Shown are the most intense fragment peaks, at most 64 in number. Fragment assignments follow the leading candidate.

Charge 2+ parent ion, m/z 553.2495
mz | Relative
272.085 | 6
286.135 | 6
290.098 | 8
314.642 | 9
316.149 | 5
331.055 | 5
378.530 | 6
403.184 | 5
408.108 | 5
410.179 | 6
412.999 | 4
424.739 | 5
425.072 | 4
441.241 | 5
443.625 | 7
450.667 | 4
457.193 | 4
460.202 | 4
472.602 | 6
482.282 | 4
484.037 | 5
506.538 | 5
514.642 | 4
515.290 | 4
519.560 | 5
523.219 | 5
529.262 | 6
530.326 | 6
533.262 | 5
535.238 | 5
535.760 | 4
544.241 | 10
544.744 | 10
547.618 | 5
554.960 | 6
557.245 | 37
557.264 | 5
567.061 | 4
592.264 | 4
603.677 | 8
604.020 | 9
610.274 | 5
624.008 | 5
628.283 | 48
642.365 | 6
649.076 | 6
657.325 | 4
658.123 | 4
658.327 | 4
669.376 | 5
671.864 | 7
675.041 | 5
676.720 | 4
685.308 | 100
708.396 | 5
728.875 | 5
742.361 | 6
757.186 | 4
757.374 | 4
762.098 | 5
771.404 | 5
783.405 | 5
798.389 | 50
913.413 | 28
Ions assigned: 410.179 is b5; 557.245 is b6 +F; 628.283 is b7 +A; 314.642 is b7²⁺; 685.308 is b8 +G; 798.389 is b9 +I; 913.413 is b10 +D; 290.098 is y3-H2O; 403.184 is y4-H2O; 460.202 is y5-H2O; 610.274 is b7-H2O; 544.241 is prec-H2O²⁺; 544.744 is prec-NH3²⁺; 316.149 is IDS internal
Peptide call: HGGTGFAGIDSS - 99%
Modified residues: none; Theoretical neutral mass: 1104.4836 Da; Mass error: +0.8 ppm; Explained intensity: 56%; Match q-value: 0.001; Protein: Poly(rC)-binding protein 1 (Pcbp1, P60335); Position in protein: 252-263; Taxon: Mus musculus; Measured neutral mass: 1104.484 Da

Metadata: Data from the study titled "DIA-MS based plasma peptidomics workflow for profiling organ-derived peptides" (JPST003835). The analysed material came from Mus musculus. Sample conditions: material: kidney; extract: endogenous peptide extract. The workflow contained no protease digestion step. The instrument was timsTOF HT.